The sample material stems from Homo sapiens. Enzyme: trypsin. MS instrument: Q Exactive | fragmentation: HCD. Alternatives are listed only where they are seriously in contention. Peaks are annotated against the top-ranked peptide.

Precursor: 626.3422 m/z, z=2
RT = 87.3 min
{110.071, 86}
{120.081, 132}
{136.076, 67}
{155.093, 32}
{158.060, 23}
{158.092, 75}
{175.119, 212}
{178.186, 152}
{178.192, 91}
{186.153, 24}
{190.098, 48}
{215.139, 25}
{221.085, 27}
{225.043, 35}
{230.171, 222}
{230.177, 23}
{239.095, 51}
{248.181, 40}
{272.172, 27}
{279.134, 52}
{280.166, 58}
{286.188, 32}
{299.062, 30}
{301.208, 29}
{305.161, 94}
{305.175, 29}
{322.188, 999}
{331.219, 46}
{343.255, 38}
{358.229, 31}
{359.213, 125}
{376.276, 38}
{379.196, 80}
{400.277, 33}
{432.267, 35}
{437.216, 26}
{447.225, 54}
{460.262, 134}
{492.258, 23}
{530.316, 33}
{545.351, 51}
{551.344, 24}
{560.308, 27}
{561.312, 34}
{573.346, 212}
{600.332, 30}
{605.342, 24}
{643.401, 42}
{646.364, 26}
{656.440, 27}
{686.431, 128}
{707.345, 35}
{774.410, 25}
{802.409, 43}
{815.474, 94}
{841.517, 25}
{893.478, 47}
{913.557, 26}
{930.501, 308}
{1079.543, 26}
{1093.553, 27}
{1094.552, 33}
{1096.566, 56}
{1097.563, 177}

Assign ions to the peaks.
175.119 -> y1, 322.188 -> y2, 437.216 -> y3, 893.478 -> y7, 359.213 -> b1, 460.262 -> b2, 573.346 -> b3, 686.431 -> b4, 815.474 -> b5, 930.501 -> b6, 158.092 -> y1-NH3, 305.161 -> y2-NH3, 774.410 -> y6-H2O, 331.219 -> a1, 432.267 -> a2, 545.351 -> a3, 215.139 -> int TL, 120.081 -> Imm-F, 230.171 -> cleaved tag

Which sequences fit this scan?
  [+229.1629]-ETLLQ[+0.9840]DFR - 99%

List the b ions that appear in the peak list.
b1, b2, b3, b4, b5 and b6.

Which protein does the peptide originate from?
Protein AMBP (AMBP, P02760), residues 159 to 166.

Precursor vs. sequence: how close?
The deviation from the calculated m/z of 626.3428 is -0.9 ppm.

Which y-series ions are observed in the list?
y1, y2, y3 and y7.